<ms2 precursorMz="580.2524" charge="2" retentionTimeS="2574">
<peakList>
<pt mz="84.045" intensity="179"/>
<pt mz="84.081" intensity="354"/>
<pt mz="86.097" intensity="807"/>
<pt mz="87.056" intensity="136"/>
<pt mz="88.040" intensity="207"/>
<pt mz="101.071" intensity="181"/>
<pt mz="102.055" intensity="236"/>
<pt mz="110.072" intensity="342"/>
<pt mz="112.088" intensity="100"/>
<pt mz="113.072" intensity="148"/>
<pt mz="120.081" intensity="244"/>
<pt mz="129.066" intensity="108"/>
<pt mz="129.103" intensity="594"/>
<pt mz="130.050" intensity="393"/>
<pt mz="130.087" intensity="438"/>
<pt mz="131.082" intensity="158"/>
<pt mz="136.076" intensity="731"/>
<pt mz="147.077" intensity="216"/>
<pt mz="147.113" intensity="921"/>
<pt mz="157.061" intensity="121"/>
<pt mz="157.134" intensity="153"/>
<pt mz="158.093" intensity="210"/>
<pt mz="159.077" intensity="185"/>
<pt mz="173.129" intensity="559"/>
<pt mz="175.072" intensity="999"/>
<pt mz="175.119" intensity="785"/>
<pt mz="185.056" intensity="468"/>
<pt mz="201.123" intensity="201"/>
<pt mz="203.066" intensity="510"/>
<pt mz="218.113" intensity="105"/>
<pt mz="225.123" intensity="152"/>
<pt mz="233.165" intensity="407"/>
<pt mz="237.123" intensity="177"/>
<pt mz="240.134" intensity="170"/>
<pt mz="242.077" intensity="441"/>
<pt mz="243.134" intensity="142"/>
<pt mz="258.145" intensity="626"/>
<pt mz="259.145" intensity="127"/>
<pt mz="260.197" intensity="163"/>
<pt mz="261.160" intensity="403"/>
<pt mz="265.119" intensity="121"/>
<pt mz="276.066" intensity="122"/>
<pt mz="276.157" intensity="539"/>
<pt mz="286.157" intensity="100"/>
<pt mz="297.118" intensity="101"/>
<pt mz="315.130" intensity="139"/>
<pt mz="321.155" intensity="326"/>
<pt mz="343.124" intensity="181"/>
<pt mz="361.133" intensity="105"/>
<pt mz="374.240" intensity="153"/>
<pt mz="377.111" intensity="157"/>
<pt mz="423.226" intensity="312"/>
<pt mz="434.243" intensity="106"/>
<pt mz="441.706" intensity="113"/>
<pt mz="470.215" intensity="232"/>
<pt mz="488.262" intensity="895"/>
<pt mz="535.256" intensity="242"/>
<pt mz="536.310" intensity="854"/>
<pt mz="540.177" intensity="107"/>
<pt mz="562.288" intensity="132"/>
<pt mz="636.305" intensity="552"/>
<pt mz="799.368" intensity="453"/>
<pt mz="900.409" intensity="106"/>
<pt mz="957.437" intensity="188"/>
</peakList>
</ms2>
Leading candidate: DSGTYTC[Carbamidomethyl]N[Deamidated]IK
Probability correct: 0.98
Formula: C47H74N12O20S
Error: +3.4 ppm
Intensity explained: 45%
Bonds covered: 7 of 9
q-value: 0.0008
From protein: Disorganized muscle protein 1 (dim-1, Q18066)
Residues: 604-613
Protein's organism: Caenorhabditis elegans
Stretches of unproven order: D1-S2, C7-N8
Annotated peaks:
K-NH3 immonium 84.081
L/I immonium 86.097
a1 88.040
y1-H2O 129.103
y1-NH3 130.087
Y immonium 136.076
y1 147.113
a2 175.072
b2-H2O 185.056
b2 203.066
b3-H2O 242.077
y2 260.197
b4-H2O 343.124
b4 361.133
int TC[Carbamidomethyl]N[Deamidated] 377.111
y7-H2O++ 441.706
y8-H2O++ 470.215
y4 535.256
int YTC[Carbamidomethyl]N[Deamidated] 540.177
y5 636.305
y6 799.368
y7 900.409
y8 957.437

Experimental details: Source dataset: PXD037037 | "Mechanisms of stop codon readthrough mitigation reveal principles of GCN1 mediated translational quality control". The study covers Caenorhabditis elegans and Homo sapiens. The digesting enzyme was trypsin. Fragment spectra were generated by HCD and measured on Q Exactive HF.